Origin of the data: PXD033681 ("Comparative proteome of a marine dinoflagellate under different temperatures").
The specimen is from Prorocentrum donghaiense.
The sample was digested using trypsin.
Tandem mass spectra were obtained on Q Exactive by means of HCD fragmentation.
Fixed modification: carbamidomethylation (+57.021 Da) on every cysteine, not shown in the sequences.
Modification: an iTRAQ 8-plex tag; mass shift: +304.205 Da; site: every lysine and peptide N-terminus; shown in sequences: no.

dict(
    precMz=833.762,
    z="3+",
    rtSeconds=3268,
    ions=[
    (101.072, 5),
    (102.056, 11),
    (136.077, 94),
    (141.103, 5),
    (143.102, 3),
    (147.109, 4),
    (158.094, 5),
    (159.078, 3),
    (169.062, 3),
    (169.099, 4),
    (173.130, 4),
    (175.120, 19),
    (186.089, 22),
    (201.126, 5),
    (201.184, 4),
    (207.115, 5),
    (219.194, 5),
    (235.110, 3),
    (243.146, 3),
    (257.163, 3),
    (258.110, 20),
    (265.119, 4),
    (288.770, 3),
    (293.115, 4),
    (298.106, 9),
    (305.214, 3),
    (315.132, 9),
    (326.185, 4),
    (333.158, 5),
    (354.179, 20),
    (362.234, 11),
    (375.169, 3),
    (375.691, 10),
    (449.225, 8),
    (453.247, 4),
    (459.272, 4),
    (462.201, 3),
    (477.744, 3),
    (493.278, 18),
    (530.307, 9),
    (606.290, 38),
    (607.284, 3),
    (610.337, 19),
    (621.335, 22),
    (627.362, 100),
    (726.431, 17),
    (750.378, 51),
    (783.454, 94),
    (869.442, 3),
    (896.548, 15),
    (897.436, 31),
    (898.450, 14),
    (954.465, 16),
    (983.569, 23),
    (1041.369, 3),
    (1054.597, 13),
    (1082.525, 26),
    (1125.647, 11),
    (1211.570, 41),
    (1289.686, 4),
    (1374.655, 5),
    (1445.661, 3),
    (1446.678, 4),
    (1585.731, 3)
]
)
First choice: GMQEFGQEYAASLGVPAGQVR - fairly high
Mods: only the fixed ones; Molecular formula: C102[13C]7H171N30[15N]O34S; Calculated monoisotopic mass: 2498.2531 Da; Cleavages seen: 18 of 20; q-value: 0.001; Order not fixed by the main ion series: G18-V20
Identified fragments:
175.12,y1
459.27,y4
530.31,y5
627.36,y6
726.43,y7
783.45,y8
896.55,y9
983.57,y10
1054.60,y11
1125.65,y12
362.23,b1
493.28,b2
621.34,b3
750.38,b4
897.44,b5
954.47,b6
1082.53,b7
1211.57,b8
1374.66,b9
1445.66,b10
158.09,y1-NH3
257.16,y2-NH3
610.34,y6-NH3
1585.73,b12-H2O
141.10,int PA-CO
159.08,int AS
169.10,int PA
173.13,int SL-CO
186.09,int GQ
201.13,int SL
207.12,int YA-CO
235.11,int YA
258.11,int QE
265.12,int EY-CO
293.12,int EY
315.13,int GQE
333.16,int FGQ
354.18,int PAGQ
453.25,int PAGQV
462.20,int QEFG
101.07,imm Q
102.06,imm E
136.08,imm Y
305.21,tag ion